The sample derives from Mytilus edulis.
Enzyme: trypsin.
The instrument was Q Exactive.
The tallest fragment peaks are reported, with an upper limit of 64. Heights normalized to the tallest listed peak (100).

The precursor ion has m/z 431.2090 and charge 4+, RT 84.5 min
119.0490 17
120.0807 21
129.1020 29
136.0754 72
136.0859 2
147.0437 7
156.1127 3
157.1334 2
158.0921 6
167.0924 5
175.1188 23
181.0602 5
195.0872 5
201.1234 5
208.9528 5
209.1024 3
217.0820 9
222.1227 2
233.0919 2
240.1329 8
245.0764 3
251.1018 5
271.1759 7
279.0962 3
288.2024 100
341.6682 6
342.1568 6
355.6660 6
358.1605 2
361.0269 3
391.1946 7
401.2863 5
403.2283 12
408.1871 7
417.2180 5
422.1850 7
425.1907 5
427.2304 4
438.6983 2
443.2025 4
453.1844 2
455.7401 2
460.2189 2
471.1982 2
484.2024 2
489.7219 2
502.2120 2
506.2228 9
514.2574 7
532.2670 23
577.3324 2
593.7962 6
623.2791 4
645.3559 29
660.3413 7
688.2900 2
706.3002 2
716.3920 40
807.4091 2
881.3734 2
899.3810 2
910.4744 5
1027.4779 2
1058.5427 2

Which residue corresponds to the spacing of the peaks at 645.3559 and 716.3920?
gap=71.0361; residue=alanine (A); residue mass=71.0371

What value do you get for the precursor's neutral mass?
1720.807 Da [(m/z − 1.00728) × 4].

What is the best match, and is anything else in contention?
  YDEKEFGHALEDLR (prob. 99%)

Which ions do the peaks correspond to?
y1 175.1188; y2 288.2024; y3 403.2283; y4 532.2670; y5 645.3559; y6 716.3920; y7²⁺ 427.2304; y8 910.4744; y8²⁺ 455.7401; y10²⁺ 593.7962; b2 279.0962; y1-NH3 158.0921; y2-NH3 271.1759; y4-H2O 514.2574; a2 251.1018; internal GH-CO 167.0924; internal GH 195.0872; internal HA 209.1024; internal DE-CO 217.0820; internal DE 245.0764; internal FGH 342.1568; internal LED 358.1605; internal EFGH 471.1982; internal DEKE 502.2120; Imm-F 120.0807; Imm-Y 136.0754